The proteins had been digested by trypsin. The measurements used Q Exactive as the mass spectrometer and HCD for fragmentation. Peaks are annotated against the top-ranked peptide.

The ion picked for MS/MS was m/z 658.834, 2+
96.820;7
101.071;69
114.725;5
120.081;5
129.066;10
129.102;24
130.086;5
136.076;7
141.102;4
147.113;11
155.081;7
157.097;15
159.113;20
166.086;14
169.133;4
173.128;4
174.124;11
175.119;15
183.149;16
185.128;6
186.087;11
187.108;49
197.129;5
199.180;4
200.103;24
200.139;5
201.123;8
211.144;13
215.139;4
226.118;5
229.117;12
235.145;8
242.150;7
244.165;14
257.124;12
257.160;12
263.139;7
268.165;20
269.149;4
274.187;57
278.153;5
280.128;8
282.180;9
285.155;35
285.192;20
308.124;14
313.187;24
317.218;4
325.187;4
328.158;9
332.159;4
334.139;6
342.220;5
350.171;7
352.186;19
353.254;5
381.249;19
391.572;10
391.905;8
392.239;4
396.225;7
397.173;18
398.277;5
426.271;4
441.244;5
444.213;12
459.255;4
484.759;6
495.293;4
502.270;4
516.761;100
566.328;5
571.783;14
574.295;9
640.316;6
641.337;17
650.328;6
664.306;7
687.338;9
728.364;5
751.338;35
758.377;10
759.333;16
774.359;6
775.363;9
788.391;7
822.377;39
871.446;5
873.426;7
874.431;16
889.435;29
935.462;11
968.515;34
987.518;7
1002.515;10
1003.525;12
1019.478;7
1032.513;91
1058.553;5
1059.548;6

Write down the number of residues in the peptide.
Peptide length = 13 residues.

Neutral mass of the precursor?
Taking the proton mass 1.00728 off the m/z and then multiplying by 2 gives 1315.653 Da.

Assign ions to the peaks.
175.119: y1+
274.187: y2+
664.306: y6+
751.338: y7+
822.377: y8+
935.462: y9+
1032.513: y10+
516.761: y10++
157.097: b2+
285.155: b3+
495.293: b5+
566.328: b6+
687.338: y7-CH4SO+
758.377: y8-CH4SO+
968.515: y10-CH4SO+
484.759: y10-CH4SO++
571.783: y11-H2O++
129.102: a2+
257.160: a3+
282.180: PLA internal
396.225: GQPL internal
101.071: Q immonium

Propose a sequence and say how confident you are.
1. VGQPLASM[+15.9949]GADVR - high, 99%

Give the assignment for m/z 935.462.
The ion y9+ gives the peak at m/z 935.462; it corresponds to the last 9 residues (LASMGADVR), charge 1+.